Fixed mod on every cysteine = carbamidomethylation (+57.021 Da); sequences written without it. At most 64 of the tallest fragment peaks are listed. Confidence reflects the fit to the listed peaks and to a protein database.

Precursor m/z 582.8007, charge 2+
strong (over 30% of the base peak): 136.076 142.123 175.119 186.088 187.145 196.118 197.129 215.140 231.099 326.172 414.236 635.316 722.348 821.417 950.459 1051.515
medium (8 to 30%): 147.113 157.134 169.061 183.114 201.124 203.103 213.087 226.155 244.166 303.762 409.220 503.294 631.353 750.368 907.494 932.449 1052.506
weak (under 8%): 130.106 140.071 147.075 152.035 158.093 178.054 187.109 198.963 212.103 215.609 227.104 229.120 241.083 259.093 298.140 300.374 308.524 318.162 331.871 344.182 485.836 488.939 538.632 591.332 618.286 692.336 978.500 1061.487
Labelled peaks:
- y1-NH3, 158.09
- y1, 175.12
- VS internal, 187.11
- a2, 187.15
- b2-H2O, 197.13
- EV-CO internal, 201.12
- TE-CO internal, 203.10
- TE-H2O internal, 213.09
- b2, 215.14
- PE internal, 227.10
- EV internal, 229.12
- TE internal, 231.10
- y5^2, 318.16
- b3-H2O, 326.17
- b3, 344.18
- y3, 409.22
- y5-NH3, 618.29
- y5, 635.32
- y6, 722.35
- y7, 821.42
- y8-H2O, 932.45
- y8, 950.46
- y9, 1051.52
What it could be:
1) ITEVSPESFR | almost certain, 99%
Modified residues: none
Elemental formula: C51H81N13O18
Precursor error: +3.9 ppm
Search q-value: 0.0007
Species: Equus caballus
Observed mass: 1163.587 Da
Residues the ladder does not order: P6-E7, S8-F9

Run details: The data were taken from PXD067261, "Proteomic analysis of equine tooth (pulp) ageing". Organism: Equus caballus. Sample conditions: material: dental pulp of cheek tooth; extract: guanidine hydrochloride extract. The digestion used trypsin. Measurements were performed with Q Exactive HF as the instrument.